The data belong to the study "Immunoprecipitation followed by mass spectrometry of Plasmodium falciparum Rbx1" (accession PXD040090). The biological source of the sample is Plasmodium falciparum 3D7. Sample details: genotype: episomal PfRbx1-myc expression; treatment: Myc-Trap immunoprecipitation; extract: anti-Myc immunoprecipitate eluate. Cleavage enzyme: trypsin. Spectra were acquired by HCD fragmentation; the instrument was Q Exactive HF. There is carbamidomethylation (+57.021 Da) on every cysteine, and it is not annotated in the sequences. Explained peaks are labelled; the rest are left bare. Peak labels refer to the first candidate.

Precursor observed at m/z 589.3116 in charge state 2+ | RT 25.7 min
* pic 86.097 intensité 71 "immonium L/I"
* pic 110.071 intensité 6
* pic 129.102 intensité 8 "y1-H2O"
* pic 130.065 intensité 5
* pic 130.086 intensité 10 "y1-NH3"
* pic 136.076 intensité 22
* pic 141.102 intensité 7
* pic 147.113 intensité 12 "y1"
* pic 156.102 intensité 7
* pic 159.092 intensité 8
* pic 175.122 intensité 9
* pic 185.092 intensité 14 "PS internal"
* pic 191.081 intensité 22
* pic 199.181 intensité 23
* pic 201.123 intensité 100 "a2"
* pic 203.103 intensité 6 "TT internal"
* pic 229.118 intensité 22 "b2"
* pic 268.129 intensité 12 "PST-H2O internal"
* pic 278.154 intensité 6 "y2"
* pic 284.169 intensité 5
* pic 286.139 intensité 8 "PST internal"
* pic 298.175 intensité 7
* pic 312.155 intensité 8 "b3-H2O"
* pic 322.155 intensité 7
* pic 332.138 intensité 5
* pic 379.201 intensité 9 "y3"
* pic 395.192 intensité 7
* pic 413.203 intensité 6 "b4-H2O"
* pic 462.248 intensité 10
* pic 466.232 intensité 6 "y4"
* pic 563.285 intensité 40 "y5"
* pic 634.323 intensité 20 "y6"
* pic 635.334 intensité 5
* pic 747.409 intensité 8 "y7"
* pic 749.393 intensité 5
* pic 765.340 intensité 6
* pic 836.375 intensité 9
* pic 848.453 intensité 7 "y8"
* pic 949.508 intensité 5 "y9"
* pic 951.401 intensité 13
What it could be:
1. DITTLAPSTMK, probability 0.99
Modified residues: none; Elemental formula: C50H88N12O18S; Precursor error: +2.2 ppm; Explained intensity: 67%; Backbone bonds with an ion: 9 of 10; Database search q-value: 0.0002; Source protein: Actin-1 (ACT1, Q8I4X0); Protein positions: 317-327; Protein's organism: Plasmodium falciparum; Precursor neutral mass: 1176.609 Da; Order not shown by the fragments: D1-I2